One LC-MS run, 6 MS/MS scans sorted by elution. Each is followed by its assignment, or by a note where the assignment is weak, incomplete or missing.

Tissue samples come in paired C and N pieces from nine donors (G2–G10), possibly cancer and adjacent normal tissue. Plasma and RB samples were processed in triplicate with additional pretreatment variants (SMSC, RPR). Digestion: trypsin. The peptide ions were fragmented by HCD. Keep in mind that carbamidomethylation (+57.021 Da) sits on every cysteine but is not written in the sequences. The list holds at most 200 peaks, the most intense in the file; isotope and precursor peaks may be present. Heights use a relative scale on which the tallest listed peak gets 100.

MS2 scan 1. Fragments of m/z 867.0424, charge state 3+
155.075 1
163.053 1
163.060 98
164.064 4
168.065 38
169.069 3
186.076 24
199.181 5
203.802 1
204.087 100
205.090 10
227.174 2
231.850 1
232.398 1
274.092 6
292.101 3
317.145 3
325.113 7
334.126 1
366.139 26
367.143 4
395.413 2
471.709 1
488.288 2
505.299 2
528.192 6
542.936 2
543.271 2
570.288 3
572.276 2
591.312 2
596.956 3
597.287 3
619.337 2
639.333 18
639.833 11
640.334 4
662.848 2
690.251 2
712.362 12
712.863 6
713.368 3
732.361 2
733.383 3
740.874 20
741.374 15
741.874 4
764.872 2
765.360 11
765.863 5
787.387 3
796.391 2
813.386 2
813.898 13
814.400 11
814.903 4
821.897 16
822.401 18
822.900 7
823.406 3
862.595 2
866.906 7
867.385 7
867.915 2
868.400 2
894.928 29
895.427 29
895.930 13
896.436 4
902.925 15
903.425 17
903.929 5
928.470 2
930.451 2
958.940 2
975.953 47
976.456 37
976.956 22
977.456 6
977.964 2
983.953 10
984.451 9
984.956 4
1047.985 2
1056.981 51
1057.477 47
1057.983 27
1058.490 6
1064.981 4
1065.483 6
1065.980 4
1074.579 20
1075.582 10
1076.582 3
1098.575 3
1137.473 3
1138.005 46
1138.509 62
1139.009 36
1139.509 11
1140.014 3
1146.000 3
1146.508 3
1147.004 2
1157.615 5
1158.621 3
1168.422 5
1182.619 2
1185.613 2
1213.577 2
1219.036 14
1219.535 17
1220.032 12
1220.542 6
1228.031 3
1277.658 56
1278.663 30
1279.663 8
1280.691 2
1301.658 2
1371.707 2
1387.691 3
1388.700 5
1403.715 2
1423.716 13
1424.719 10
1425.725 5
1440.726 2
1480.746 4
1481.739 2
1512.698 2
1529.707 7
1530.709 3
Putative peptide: LIDNNKTEK with an N-glycan of about 1525 Da, composition not settled (probable)
Observed mass: 2598.105 Da
Peak identities: {"168.065": "HexNAc-2H2O", "169.069": "HexNAc-2H2O isotope", "186.076": "HexNAc-H2O", "199.181": "a2", "204.087": "HexNAc", "205.090": "HexNAc isotope", "227.174": "b2", "366.139": "HexHexNAc", "367.143": "HexHexNAc isotope", "505.299": "y4", "528.192": "Hex2HexNAc", "542.936": "Y2+Fuc^3", "543.271": "Y2+Fuc^3 isotope", "570.288": "b5", "619.337": "y5", "639.333": "Y1^2", "639.833": "Y1^2 isotope", "640.334": "Y1^2 2nd isotope", "712.362": "Y1+Fuc^2", "712.863": "Y1+Fuc^2 isotope", "713.368": "Y1+Fuc^2 2nd isotope", "733.383": "y6", "740.874": "Y2^2", "741.374": "Y2^2 isotope", "741.874": "Y2^2 2nd isotope", "813.898": "Y2+Fuc^2", "814.400": "Y2+Fuc^2 isotope", "814.903": "Y2+Fuc^2 2nd isotope", "821.897": "Y3^2", "822.401": "Y3^2 isotope", "822.900": "Y3^2 2nd isotope", "823.406": "Y3^2 3rd isotope", "902.925": "Y4^2", "903.425": "Y4^2 isotope", "903.929": "Y4^2 2nd isotope", "928.470": "b8", "983.953": "Y5^2", "984.451": "Y5^2 isotope", "984.956": "Y5^2 2nd isotope", "1074.579": "Y0", "1075.582": "Y0 isotope", "1076.582": "Y0 2nd isotope", "1277.658": "Y1", "1278.663": "Y1 isotope", "1279.663": "Y1 2nd isotope", "1423.716": "Y1+Fuc", "1424.719": "Y1+Fuc isotope", "1425.725": "Y1+Fuc 2nd isotope", "1480.746": "Y2", "1481.739": "Y2 isotope"}

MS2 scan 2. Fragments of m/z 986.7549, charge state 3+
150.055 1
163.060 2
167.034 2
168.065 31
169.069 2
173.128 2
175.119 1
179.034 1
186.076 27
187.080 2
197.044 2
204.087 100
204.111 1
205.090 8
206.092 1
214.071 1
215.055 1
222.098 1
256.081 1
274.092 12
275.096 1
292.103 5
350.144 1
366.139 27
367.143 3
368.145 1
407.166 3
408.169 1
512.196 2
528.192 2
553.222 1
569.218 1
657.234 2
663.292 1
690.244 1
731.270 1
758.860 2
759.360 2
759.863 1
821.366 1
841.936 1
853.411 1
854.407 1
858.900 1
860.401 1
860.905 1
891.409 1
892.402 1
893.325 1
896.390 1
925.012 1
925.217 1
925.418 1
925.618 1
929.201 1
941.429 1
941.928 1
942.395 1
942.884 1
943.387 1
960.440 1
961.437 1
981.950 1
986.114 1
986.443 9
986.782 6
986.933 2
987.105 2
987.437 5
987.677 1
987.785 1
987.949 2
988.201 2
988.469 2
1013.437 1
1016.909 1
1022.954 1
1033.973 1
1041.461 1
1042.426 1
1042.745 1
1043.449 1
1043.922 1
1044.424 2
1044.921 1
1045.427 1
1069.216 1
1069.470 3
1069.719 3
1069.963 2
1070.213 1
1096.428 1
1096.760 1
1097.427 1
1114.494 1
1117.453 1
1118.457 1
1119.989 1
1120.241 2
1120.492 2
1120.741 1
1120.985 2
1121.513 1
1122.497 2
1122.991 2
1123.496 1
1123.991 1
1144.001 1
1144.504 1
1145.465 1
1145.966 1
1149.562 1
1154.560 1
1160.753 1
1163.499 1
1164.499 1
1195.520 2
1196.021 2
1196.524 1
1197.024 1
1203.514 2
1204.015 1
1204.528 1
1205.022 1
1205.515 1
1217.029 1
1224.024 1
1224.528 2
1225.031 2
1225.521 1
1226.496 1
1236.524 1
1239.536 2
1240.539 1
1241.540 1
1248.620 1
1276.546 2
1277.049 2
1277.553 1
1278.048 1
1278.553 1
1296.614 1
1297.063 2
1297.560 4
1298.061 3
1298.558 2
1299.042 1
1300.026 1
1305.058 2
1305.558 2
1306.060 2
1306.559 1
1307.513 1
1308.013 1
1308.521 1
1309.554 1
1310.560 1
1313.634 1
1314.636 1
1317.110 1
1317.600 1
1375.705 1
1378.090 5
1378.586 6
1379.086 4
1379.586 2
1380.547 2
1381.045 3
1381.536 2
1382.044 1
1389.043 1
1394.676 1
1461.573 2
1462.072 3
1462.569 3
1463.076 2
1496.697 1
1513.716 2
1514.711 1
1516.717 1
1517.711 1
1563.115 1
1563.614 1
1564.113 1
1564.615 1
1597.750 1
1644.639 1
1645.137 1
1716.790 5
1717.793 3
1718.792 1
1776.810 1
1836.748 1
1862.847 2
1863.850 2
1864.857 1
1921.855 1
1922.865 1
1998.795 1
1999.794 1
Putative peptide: unidentified
Observed mass: 2957.243 Da

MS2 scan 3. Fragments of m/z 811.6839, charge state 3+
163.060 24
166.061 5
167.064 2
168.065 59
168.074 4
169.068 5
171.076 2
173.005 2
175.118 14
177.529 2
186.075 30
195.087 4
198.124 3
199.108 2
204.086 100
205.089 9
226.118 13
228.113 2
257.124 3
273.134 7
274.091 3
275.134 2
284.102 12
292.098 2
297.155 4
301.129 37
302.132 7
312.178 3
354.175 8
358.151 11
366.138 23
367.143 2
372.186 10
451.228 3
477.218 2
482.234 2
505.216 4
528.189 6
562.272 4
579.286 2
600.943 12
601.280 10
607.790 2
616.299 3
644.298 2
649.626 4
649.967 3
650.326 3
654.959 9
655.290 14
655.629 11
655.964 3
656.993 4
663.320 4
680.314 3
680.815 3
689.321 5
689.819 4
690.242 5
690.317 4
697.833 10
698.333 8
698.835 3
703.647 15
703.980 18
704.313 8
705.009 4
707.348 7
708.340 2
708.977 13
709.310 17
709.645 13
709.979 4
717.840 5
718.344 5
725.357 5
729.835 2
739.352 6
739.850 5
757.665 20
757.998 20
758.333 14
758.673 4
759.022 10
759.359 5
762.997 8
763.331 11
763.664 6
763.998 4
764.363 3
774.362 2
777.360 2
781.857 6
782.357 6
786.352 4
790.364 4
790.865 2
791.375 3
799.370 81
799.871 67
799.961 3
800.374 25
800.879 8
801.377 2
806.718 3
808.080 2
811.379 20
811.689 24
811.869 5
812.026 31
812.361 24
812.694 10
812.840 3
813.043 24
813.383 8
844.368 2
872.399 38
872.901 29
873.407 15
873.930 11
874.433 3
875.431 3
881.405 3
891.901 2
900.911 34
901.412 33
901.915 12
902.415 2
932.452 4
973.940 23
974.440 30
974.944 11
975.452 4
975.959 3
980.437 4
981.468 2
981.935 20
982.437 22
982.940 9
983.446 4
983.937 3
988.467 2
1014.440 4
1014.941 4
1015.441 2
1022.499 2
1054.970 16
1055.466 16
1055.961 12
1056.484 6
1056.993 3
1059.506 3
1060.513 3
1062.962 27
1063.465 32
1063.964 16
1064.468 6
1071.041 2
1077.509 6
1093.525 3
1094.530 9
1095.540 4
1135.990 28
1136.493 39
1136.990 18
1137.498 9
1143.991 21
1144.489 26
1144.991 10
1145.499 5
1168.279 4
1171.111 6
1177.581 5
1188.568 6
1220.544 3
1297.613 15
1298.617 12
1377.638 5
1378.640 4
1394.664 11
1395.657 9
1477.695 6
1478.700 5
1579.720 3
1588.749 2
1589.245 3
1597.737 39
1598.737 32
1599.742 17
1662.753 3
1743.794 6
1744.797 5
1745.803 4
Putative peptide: YHGFLN(+1038.38)TSYHR (probable)
Observed mass: 2432.030 Da
Residues the ladder does not order: L5-N6, S8-Y9
Peak identities: {"168.065": "HexNAc-2H2O", "169.068": "HexNAc-2H2O isotope", "175.118": "y1", "186.075": "HexNAc-H2O", "195.087": "internal-HG", "204.086": "HexNAc", "205.089": "HexNAc isotope", "273.134": "a2", "301.129": "b2", "302.132": "b2 isotope", "312.178": "y2", "358.151": "b3", "366.138": "HexHexNAc", "367.143": "HexHexNAc isotope", "505.216": "b4", "528.189": "Hex2HexNAc", "562.272": "y4", "600.943": "Y2^3", "601.280": "Y2^3 isotope", "607.790": "y10-NH3^2", "616.299": "y10^2", "649.626": "Y2+Fuc^3", "654.959": "Y3^3", "655.290": "Y3^3 isotope", "655.629": "Y3^3 2nd isotope", "655.964": "Y3^3 3rd isotope", "663.320": "y5", "697.833": "Y0^2", "698.333": "Y0^2 isotope", "698.835": "Y0^2 2nd isotope", "708.977": "Y4^3", "709.310": "Y4^3 isotope", "709.645": "Y4^3 2nd isotope", "709.979": "Y4^3 3rd isotope", "762.997": "Y5^3", "763.331": "Y5^3 isotope", "763.664": "Y5^3 2nd isotope", "763.998": "Y5^3 3rd isotope", "799.370": "Y1^2", "799.871": "Y1^2 isotope", "800.374": "Y1^2 2nd isotope", "800.879": "Y1^2 3rd isotope", "872.399": "Y1+Fuc^2", "872.901": "Y1+Fuc^2 isotope", "873.407": "Y1+Fuc^2 2nd isotope", "900.911": "Y2^2", "901.412": "Y2^2 isotope", "901.915": "Y2^2 2nd isotope", "902.415": "Y2^2 3rd isotope", "973.940": "Y2+Fuc^2", "974.440": "Y2+Fuc^2 isotope", "974.944": "Y2+Fuc^2 2nd isotope", "975.452": "Y2+Fuc^2 3rd isotope", "981.935": "Y3^2", "982.437": "Y3^2 isotope", "982.940": "Y3^2 2nd isotope", "983.446": "Y3^2 3rd isotope", "1062.962": "Y4^2", "1063.465": "Y4^2 isotope", "1063.964": "Y4^2 2nd isotope", "1064.468": "Y4^2 3rd isotope", "1077.509": "y9-NH3", "1094.530": "y9", "1095.540": "y9 isotope", "1143.991": "Y5^2", "1144.489": "Y5^2 isotope", "1144.991": "Y5^2 2nd isotope", "1145.499": "Y5^2 3rd isotope", "1220.544": "b10", "1394.664": "Y0", "1395.657": "Y0 isotope", "1597.737": "Y1", "1598.737": "Y1 isotope", "1599.742": "Y1 2nd isotope", "1743.794": "Y1+Fuc", "1744.797": "Y1+Fuc isotope", "1745.803": "Y1+Fuc 2nd isotope"}

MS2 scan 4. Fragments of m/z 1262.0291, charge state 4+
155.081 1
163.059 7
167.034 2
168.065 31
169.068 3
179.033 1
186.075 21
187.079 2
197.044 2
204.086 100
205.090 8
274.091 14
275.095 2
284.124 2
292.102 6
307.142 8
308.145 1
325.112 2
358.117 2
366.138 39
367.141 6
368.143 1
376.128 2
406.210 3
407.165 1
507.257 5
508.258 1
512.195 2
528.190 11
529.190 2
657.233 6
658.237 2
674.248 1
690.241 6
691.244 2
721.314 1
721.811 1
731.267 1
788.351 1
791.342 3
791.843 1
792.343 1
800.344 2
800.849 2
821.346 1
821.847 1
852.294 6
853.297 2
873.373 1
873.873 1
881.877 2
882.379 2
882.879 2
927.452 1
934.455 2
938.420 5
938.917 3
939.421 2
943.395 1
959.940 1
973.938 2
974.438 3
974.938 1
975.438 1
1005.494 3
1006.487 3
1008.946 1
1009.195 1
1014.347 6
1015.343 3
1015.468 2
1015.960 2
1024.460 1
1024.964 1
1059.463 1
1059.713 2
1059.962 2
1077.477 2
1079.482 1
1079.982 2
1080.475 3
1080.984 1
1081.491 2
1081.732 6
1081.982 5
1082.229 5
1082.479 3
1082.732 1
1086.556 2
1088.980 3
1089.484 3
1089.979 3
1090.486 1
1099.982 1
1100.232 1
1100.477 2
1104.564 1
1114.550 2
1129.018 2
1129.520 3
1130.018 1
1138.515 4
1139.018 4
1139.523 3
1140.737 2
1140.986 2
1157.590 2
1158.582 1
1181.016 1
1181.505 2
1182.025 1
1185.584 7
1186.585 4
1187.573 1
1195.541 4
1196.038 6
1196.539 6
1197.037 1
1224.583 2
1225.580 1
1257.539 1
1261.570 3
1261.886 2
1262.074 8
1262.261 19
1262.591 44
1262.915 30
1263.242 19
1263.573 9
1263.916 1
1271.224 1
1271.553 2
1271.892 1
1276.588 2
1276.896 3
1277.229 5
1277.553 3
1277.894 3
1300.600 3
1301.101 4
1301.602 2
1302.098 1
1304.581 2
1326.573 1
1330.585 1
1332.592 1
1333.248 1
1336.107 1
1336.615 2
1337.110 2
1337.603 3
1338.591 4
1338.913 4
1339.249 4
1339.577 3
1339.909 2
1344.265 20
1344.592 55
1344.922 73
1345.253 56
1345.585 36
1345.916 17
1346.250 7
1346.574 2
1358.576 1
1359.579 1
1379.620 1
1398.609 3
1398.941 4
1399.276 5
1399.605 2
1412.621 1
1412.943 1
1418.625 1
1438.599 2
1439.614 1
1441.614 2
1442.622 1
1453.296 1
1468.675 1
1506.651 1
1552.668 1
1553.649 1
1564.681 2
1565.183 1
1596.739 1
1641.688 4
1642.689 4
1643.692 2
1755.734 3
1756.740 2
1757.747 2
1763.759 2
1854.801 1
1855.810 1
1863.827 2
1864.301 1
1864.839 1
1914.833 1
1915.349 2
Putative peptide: none found
Observed mass: 5044.087 Da

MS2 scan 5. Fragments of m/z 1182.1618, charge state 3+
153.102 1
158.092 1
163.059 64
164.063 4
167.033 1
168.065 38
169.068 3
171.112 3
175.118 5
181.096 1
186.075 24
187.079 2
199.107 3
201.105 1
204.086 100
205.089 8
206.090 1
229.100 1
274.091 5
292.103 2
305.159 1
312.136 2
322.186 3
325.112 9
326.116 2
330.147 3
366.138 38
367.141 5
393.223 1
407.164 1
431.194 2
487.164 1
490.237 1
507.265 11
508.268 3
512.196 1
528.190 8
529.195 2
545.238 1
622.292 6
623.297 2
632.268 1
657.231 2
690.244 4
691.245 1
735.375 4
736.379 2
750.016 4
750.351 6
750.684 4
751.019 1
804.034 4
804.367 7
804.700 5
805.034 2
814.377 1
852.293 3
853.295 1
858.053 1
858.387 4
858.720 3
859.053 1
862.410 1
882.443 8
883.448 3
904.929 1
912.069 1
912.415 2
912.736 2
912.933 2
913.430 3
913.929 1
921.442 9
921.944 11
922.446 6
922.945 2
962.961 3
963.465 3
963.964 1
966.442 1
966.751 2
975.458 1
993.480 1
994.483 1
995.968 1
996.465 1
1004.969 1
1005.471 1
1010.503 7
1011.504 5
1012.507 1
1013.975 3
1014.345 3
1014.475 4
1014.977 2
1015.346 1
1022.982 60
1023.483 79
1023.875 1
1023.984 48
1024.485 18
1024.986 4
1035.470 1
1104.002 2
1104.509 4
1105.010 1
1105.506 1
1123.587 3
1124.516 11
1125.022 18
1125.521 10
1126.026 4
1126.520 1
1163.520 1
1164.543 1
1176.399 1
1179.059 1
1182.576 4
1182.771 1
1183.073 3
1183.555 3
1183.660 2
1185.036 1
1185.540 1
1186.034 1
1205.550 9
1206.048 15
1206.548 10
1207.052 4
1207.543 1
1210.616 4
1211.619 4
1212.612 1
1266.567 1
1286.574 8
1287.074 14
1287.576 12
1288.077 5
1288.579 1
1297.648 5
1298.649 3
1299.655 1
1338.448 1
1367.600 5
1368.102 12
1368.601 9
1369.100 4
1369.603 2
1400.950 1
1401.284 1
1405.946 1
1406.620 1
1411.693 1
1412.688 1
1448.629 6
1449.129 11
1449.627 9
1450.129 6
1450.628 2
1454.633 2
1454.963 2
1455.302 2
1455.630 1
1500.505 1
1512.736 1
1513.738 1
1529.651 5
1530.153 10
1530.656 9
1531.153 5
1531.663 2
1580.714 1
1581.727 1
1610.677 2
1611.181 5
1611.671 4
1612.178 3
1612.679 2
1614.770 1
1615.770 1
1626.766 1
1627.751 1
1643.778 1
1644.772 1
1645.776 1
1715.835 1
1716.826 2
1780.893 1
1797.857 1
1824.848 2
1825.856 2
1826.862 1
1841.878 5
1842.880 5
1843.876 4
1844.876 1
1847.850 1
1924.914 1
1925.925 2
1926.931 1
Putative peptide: TPMTNSSIQFLDNAFR with an N-glycan of about 1703 Da, composition not settled (probable)
Observed mass: 3543.464 Da
Peak identities: {"168.065": "HexNAc-2H2O", "169.068": "HexNAc-2H2O isotope", "171.112": "a2", "175.118": "y1", "186.075": "HexNAc-H2O", "187.079": "HexNAc-H2O isotope", "199.107": "b2", "201.105": "internal-PM-CO", "204.086": "HexNAc", "205.089": "HexNAc isotope", "229.100": "internal-PM", "312.136": "b3-H2O", "322.186": "y2", "330.147": "b3", "366.138": "HexHexNAc", "367.141": "HexHexNAc isotope", "393.223": "y3", "431.194": "b4", "490.237": "y4-NH3", "507.265": "y4", "508.268": "y4 isotope", "528.190": "Hex2HexNAc", "529.195": "Hex2HexNAc isotope", "622.292": "y5", "623.297": "y5 isotope", "632.268": "b6", "735.375": "y6", "736.379": "y6 isotope", "750.016": "Y2^3", "750.351": "Y2^3 isotope", "750.684": "Y2^3 2nd isotope", "751.019": "Y2^3 3rd isotope", "804.034": "Y3^3", "804.367": "Y3^3 isotope", "804.700": "Y3^3 2nd isotope", "805.034": "Y3^3 3rd isotope", "858.053": "Y4^3", "858.387": "Y4^3 isotope", "858.720": "Y4^3 2nd isotope", "859.053": "Y4^3 3rd isotope", "862.410": "y15-NH3^2", "882.443": "y7", "883.448": "y7 isotope", "921.442": "Y0^2", "921.944": "Y0^2 isotope", "922.446": "Y0^2 2nd isotope", "922.945": "Y0^2 3rd isotope", "993.480": "y8-NH3", "994.483": "y8-NH3 isotope", "1010.503": "y8", "1011.504": "y8 isotope", "1012.507": "y8 2nd isotope", "1022.982": "Y1^2", "1023.483": "Y1^2 isotope", "1023.984": "Y1^2 2nd isotope", "1024.485": "Y1^2 3rd isotope", "1123.587": "y9", "1124.516": "Y2^2", "1125.022": "Y2^2 isotope", "1125.521": "Y2^2 2nd isotope", "1126.026": "Y2^2 3rd isotope", "1205.550": "Y3^2", "1206.048": "Y3^2 isotope", "1206.548": "Y3^2 2nd isotope", "1207.052": "Y3^2 3rd isotope", "1210.616": "y10", "1211.619": "y10 isotope", "1212.612": "y10 2nd isotope", "1286.574": "Y4^2", "1287.074": "Y4^2 isotope", "1287.576": "Y4^2 2nd isotope", "1288.077": "Y4^2 3rd isotope", "1297.648": "y11", "1298.649": "y11 isotope", "1299.655": "y11 2nd isotope", "1367.600": "Y5^2", "1368.102": "Y5^2 isotope", "1368.601": "Y5^2 2nd isotope", "1369.100": "Y5^2 3rd isotope", "1411.693": "y12", "1412.688": "y12 isotope", "1512.736": "y13", "1513.738": "y13 isotope", "1841.878": "Y0", "1842.880": "Y0 isotope", "1843.876": "Y0 2nd isotope", "1844.876": "Y0 3rd isotope"}

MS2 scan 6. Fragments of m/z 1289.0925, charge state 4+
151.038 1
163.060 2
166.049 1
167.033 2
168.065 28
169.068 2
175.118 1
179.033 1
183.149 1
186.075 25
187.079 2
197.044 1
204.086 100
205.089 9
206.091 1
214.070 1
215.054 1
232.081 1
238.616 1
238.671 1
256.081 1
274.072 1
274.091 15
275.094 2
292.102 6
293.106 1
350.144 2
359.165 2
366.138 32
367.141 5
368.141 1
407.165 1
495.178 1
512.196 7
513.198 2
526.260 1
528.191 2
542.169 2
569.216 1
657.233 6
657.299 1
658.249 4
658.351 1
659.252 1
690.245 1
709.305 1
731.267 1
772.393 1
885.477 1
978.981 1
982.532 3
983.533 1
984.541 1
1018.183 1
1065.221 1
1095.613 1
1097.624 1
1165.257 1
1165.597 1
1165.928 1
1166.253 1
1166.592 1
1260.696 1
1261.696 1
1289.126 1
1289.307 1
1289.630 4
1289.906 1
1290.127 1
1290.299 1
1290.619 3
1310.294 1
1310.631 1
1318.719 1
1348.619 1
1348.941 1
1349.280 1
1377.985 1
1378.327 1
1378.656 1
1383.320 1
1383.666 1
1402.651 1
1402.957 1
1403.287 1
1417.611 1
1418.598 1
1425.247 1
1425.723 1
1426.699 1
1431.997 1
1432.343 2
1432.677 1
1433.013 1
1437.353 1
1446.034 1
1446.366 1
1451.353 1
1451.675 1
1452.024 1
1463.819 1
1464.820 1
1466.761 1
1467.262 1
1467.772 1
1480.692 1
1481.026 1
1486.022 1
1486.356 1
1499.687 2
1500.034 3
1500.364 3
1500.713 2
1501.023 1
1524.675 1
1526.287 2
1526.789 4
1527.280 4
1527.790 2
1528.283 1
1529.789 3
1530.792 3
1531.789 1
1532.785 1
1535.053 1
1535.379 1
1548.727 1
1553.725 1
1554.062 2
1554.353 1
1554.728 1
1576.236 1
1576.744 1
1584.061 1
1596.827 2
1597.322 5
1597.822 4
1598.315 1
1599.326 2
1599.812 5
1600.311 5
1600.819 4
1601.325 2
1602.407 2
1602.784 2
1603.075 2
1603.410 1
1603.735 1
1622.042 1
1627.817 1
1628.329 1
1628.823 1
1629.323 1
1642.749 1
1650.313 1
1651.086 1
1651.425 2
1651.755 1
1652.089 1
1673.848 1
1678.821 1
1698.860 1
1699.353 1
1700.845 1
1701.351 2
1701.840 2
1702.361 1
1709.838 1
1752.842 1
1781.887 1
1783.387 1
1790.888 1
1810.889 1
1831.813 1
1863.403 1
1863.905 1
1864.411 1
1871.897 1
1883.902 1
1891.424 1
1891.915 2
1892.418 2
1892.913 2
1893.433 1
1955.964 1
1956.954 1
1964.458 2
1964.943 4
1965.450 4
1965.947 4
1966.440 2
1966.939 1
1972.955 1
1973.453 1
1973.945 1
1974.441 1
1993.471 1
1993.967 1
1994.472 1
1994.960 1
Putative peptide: unassigned
Observed mass: 5152.341 Da